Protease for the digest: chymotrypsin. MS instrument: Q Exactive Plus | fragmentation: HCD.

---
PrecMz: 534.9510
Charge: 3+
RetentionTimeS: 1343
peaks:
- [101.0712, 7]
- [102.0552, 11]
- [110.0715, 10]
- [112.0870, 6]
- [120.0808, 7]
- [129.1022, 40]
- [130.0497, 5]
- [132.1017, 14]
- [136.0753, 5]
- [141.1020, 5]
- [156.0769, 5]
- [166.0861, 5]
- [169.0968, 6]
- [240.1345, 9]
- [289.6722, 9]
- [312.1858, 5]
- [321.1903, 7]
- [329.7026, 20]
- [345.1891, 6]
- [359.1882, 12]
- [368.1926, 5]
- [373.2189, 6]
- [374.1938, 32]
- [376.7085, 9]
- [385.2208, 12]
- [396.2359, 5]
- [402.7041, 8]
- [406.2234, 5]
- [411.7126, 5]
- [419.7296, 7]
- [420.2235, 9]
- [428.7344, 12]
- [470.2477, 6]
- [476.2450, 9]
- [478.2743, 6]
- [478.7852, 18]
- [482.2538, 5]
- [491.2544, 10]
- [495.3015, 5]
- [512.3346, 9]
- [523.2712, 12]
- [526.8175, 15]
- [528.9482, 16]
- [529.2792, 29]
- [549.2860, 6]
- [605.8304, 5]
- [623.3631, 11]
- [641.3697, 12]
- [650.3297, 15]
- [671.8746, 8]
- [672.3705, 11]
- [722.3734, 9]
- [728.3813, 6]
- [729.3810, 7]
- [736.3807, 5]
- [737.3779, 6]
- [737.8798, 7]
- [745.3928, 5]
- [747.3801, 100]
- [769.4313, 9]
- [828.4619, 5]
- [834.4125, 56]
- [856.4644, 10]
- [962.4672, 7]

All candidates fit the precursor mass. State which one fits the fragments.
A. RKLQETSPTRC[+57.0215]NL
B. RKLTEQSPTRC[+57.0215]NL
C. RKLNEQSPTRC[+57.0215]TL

Answer: C (RKLNEQSPTRC[+57.0215]TL). Ion matches (b and y): 2 for A, 2 for B and 16 for C.

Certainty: 0.98
Fragment matches: {"101.0712": "immonium Q", "102.0552": "immonium E", "112.0870": "immonium R-NH3", "132.1017": "y1", "312.1858": "b5-H2O^2+", "321.1903": "b5^2+", "374.1938": "y6^2+", "376.7085": "b6-NH3^2+", "385.2208": "b6^2+", "419.7296": "b7-H2O^2+", "420.2235": "b7-NH3^2+", "428.7344": "b7^2+", "495.3015": "b4-NH3", "512.3346": "b4", "528.9482": "p-H2O^3+", "529.2792": "p-NH3^3+", "549.2860": "y4", "605.8304": "b10^2+", "623.3631": "b5-H2O", "641.3697": "b5", "650.3297": "y5", "736.3807": "b12^2+", "747.3801": "y6", "769.4313": "b6", "834.4125": "y7", "856.4644": "b7", "962.4672": "y8"}